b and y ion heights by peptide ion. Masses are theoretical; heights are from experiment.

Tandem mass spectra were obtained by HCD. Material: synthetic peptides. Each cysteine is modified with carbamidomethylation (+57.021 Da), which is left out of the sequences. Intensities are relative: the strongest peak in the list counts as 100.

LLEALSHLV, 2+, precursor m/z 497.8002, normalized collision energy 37
118.086 2 y1
227.175 100 b2
231.170 12 y2
284.676 3 y5^2+
356.218 16 b3
368.229 96 y3
427.255 6 b4
455.261 67 y4
568.345 38 y5
639.382 41 y6
764.430 13 b7
768.425 53 y7
881.509 19 y8

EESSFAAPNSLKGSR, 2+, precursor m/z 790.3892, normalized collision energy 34
175.119 6 y1
259.092 10 b2
262.151 1 y2
319.172 9 y3
346.124 3 b3
381.217 1 y7^2+
429.743 12 y8^2+
447.267 7 y4
465.262 5 y9^2+
500.780 2 y10^2+
560.352 3 y5
574.315 2 y11^2+
580.225 1 b5
617.831 1 y12^2+
647.383 5 y6
651.262 1 b6
661.347 3 y13^2+
722.299 1 b7
725.868 1 y14^2+
761.426 4 y7
858.479 100 y8
929.516 42 y9
1000.553 41 y10
1147.622 14 y11
1234.654 7 y12
1321.686 8 y13

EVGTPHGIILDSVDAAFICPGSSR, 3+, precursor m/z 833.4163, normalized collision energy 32
175.119 11 y1
229.118 13 b2
262.151 4 y2
286.140 5 b3
332.148 13 y6^2+
349.183 3 y3
406.204 8 y4
452.748 2 b9^2+
503.257 80 y5
610.320 8 b12^2+
659.854 4 b13^2+
663.288 100 y6
678.321 4 b7
717.367 21 b14^2+
752.886 8 b15^2+
776.372 85 y7
788.404 6 b16^2+
791.405 11 b8
904.489 21 b9
923.440 83 y8
994.477 43 y9
998.496 3 b19^2+
1017.573 13 b10
1065.515 15 y10
1132.600 12 b11
1180.542 31 y11
1219.632 15 b12
1433.727 3 b14
1575.801 7 b16

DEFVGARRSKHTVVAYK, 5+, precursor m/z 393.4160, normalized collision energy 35
147.113 100 y1
191.110 2 y3^2+
240.644 6 y4^2+
245.077 26 b2
273.157 1 y7^3+
290.179 1 y5^2+
310.176 89 y2
344.866 2 y9^3+
381.213 88 y3
409.232 8 y7^2+
473.279 2 y8^2+
480.282 87 y4
491.620 8 y13^3+
516.795 2 y9^2+
524.642 7 y14^3+
579.350 9 y5
680.398 2 y6

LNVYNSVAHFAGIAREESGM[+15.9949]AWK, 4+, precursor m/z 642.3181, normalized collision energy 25
147.113 10 y1
228.134 61 b2
327.203 18 b3
569.275 4 y15^3+
625.977 8 y17^3+
647.316 4 y11^2+
654.988 12 y18^3+
675.827 8 y12^2+
693.002 56 y19^3+
711.346 5 y13^2+
747.357 89 y20^3+
780.379 100 y21^3+
784.880 6 y14^2+
807.387 5 b22^3+
818.394 36 y22^3+
853.409 4 y15^2+
888.928 8 y16^2+
981.978 5 y18^2+

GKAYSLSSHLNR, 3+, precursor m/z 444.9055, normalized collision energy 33
175.119 31 y1
186.124 46 b2
257.161 14 b3
270.156 30 y4^2+
289.162 24 y2
313.672 20 y5^2+
357.188 21 y6^2+
402.246 43 y3
413.730 20 y7^2+
457.246 51 y8^2+
507.256 10 b5
538.778 24 y9^2+
539.305 43 y4
574.296 46 y10^2+
626.337 42 y5
713.369 100 y6
826.453 28 y7
913.485 71 y8